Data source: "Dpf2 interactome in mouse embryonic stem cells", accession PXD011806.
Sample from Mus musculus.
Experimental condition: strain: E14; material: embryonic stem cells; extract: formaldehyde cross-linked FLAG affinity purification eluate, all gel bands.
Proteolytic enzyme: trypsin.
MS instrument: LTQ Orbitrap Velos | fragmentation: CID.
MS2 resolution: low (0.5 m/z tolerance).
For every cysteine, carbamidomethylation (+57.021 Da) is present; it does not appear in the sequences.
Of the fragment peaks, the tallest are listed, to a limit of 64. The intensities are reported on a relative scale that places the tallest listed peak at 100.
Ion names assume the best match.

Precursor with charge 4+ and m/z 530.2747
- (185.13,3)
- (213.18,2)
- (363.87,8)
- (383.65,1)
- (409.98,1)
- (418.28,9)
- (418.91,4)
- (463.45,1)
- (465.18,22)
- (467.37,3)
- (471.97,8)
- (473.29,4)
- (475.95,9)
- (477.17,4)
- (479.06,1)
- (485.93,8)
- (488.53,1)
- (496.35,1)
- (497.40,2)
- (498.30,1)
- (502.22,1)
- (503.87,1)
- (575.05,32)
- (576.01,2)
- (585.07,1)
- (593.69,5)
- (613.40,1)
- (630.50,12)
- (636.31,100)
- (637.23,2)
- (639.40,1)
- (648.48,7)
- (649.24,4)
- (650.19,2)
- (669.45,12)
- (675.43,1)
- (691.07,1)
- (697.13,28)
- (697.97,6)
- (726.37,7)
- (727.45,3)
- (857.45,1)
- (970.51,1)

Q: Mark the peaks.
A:
  473.29 y4
  418.28 y7++ +CSD
  475.95 y8++ +D
  575.05 y10++ +VV
  648.48 y11++ +F
  697.13 y12++ +P
  465.18 y12+++
  636.31 y16+++
  669.45 y17+++ +V
  213.18 b2 +IV
  726.37 b6
  363.87 b6++
  485.93 b8++ +PF
  185.13 a2
  727.45 b6 M+1

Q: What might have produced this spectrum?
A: IVQRNDPFVVDCSDKLGR
Assignment confidence: 0.99